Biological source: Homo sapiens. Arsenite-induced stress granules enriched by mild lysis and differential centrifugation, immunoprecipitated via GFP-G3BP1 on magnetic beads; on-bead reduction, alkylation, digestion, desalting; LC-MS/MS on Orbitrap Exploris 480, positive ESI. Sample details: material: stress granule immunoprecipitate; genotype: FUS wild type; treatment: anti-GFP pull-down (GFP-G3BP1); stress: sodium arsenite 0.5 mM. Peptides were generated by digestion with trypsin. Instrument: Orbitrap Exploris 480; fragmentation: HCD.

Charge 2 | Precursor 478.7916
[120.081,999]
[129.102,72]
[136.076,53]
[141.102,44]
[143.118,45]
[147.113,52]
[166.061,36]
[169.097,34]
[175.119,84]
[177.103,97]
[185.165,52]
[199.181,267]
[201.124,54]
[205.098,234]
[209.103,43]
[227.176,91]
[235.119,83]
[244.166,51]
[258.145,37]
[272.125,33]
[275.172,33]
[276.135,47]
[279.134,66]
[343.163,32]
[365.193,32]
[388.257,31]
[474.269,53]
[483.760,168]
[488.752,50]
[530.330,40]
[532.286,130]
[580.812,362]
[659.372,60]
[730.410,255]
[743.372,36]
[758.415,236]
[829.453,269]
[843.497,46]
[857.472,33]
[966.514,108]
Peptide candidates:
* LLAEAALQK (99%)
Elemental formula: C43H77N11O13; Theoretical neutral mass: 955.5702 Da; Backbone bonds with an ion: 7 of 8; Source protein: WD repeat-containing protein 35 (WDR35, Q9P2L0); Protein's organism: Homo sapiens; Order taken from the database: none
Annotation:
199.181  a2
730.410  y7
227.176  b2
129.102  y1-H2O
659.372  y6
147.113  y1
843.497  y8
530.330  y5
258.145  y2-NH3
272.125  int AEA
275.172  y2
343.163  int AEAA
388.257  y3
Likely co-fragmented peptide: FGAPPHAGGGIGLER, charge 3, m/z 479.25; its peaks: y1 175.119, b2 205.098, b3 276.135, y4 474.269, y8 758.415, y9 829.453, y10 966.514